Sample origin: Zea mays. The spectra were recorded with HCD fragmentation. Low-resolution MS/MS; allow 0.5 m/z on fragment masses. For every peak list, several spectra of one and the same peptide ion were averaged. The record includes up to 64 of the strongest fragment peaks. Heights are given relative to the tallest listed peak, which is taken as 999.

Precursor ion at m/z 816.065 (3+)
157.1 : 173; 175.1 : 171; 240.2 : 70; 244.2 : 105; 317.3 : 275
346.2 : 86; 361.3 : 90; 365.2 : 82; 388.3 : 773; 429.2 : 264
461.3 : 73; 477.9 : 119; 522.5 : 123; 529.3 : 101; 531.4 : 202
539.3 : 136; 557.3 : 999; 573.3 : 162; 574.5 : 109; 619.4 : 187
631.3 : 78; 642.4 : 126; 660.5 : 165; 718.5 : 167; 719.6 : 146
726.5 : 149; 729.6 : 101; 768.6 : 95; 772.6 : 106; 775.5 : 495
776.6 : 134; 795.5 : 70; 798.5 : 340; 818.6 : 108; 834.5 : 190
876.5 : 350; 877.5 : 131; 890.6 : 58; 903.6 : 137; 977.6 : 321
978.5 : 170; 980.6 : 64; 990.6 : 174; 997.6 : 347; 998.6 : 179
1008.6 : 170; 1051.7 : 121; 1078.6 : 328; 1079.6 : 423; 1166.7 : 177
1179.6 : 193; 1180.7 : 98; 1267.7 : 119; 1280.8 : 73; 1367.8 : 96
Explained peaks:
361.3 → y3 +DVK
619.4 → y5 +EE
718.5 → y6 +V
775.5 → y7 +G
388.3 → y7 2+
876.5 → y8 +T
977.6 → y9 +T
1078.6 → y10 +T
1179.6 → y11 +T
1280.8 → y12 +T
1367.8 → y13 +S
573.3 → b5
660.5 → b6 +S
834.5 → b8 +SS
461.3 → b9 2+ +S
1008.6 → b10 +S
1079.6 → b11 +A
1166.7 → b12 +S
1267.7 → b13 +T
642.4 → b6-H2O
903.6 → b9-H2O
990.6 → b10-H2O
726.5 → b15-H2O 2+
980.6 → a10
776.6 → y7 M+1
877.5 → y8 M+1
978.5 → y9 M+1
1180.7 → y11 M+1
Sequences that fit:
1) RLTTTSSSSSASTTTTTGVEEDVK (99%)
Modifications: none | Formula: C97H168N28O45 | Intensity explained: 55%